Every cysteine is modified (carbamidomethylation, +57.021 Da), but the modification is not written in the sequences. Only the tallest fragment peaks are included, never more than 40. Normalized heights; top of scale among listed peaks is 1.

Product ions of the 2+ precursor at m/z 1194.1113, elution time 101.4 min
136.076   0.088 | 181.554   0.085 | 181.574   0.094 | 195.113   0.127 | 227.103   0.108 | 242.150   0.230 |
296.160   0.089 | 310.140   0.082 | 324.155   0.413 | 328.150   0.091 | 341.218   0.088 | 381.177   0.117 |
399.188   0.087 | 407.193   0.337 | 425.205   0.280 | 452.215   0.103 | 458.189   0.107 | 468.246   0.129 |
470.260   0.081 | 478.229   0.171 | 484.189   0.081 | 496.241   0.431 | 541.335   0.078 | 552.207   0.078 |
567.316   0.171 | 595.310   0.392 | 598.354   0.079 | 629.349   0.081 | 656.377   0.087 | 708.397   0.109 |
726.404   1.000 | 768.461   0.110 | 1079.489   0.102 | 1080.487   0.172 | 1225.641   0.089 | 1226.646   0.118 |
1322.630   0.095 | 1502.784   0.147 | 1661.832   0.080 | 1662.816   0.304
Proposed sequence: LQVKEGILNDDIYCPPETAVL
Probability: 90%
PTMs: only the fixed ones
Mass error: -0.4 ppm
Share of listed intensity explained: 60%
Protein: Moesin (MSN, P26038)
Position in protein: 104-124
Annotated peaks:
Y immonium	136.076
b_2	242.150
int(PET-H2O)	310.140
int(PPE)	324.155
int(PET)	328.150
b_3	341.218
int(PETA)	399.188
int(PPET)	425.205
int(LNDD)	458.189
int(CPPE)	484.189
int(PPETA)	496.241
int(PPETAV)	595.310
b_5	598.354
y_6	629.349
y_7-H2O	708.397
y_7	726.404
b_7	768.461
b_11	1225.641
b_11 iso1	1226.646
b_14	1661.832

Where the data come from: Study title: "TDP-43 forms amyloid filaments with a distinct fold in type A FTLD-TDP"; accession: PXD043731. The sample was obtained from Homo sapiens. Peptides were produced with chymotrypsin as the protease. Fragmentation: HCD; instrument: Orbitrap Eclipse.